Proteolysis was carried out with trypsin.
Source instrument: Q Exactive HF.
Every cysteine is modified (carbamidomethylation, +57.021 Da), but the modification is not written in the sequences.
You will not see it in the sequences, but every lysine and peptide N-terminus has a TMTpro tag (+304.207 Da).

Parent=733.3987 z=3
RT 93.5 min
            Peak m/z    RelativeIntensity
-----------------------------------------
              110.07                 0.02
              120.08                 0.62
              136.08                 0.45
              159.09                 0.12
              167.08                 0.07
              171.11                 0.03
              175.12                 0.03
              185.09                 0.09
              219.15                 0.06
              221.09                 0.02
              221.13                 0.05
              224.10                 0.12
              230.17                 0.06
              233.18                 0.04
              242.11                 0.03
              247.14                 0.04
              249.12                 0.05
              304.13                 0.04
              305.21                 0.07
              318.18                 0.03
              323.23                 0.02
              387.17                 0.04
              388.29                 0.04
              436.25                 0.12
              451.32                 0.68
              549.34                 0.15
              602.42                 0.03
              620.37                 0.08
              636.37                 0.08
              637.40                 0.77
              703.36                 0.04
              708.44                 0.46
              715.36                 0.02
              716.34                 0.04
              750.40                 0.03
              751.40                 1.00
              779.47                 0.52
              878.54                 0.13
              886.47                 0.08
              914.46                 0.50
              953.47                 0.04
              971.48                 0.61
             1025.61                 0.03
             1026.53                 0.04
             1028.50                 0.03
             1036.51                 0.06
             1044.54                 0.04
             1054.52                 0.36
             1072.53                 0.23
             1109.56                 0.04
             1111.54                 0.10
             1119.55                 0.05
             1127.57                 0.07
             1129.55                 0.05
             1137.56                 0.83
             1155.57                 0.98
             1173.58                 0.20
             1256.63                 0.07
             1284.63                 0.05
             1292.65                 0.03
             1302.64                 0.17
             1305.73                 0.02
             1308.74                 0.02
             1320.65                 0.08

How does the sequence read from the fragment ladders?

Since the precursor at m/z 733.3987 has charge 3+, its neutral mass is 2197.174 Da.

y ladder from the C-terminus, baseline water + proton = 19.018:
y1 451.32: +432.30 = K(+304.21)
y2 637.40: +186.08 = W
y3 708.44: +71.04 = A
y4 779.47: +71.03 = A
y5 878.54: +99.07 = V
y6 1025.61: +147.07 = F
Interval from the last y ion to the full peptide (MH+): 1172.57 = a gap, not read here

Reading the b ions from the N-terminus, with a proton (1.007) as the start:
b1 436.25: +435.24 = M with the terminal +304.21
b2 549.34: +113.09 = L/I
b3 636.37: +87.03 = S
b4 751.40: +115.03 = D
b5 914.46: +163.06 = Y
b6 971.48: +57.02 = G
b7 1072.53: +101.05 = T
b8 1173.58: +101.05 = T
b9 1320.65: +147.07 = F

The assignment is MLSDYGTTFVAAWK, and calculation gives its mass as 2197.174 Da. Telling L from I takes more than these masses.

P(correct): 99%
Annotation: 751.40 b4; 1155.57 b8-18; 637.40 y2; 451.32 y1; 120.08 immonium F; 971.48 b6; 779.47 y4; 914.46 b5; 708.44 y3; 136.08 immonium Y; 1054.52 b7-18; 1072.53 b7; 1173.58 b8; 1302.64 b9-18; 549.34 b2; 878.54 y5; 159.09 immonium W; 436.25 b1; 1320.65 b9; 636.37 b3; 620.37 y2-17; 886.47 a5; 305.21 whole tag; 219.15 int. FV-28; 221.13 int. TF-28; 249.12 int. TF; 1044.54 a7; 247.14 int. FV; 953.47 b6-18; 1025.61 y6; 171.11 int. VA; 318.18 int. FVA; 1292.65 a9; 221.09 int. YG